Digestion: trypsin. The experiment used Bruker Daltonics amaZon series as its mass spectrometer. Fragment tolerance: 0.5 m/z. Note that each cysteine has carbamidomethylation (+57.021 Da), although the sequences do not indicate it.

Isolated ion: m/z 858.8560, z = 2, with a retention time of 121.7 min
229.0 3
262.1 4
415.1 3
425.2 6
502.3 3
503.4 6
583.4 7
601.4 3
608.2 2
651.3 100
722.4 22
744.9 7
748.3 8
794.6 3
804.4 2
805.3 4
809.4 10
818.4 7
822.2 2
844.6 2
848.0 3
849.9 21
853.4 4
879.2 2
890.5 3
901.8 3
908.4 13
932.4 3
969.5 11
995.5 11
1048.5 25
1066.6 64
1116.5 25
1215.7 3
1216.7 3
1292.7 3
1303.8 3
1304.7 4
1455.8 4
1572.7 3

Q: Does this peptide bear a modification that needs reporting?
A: None.

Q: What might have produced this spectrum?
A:
1. DIDASVFCSAPEYDK [99%]

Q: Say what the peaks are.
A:
262.1  y2
425.2  y3
502.3  b5
583.4  b6-H2O
601.4  b6
651.3  y5
722.4  y6
744.9  y13²⁺
748.3  b7
809.4  y7
849.9  parent-H2O²⁺
890.5  b8-H2O
908.4  b8
969.5  y8
995.5  b9
1048.5  b10-H2O
1066.6  b10
1116.5  y9
1215.7  y10
1292.7  b12
1455.8  b13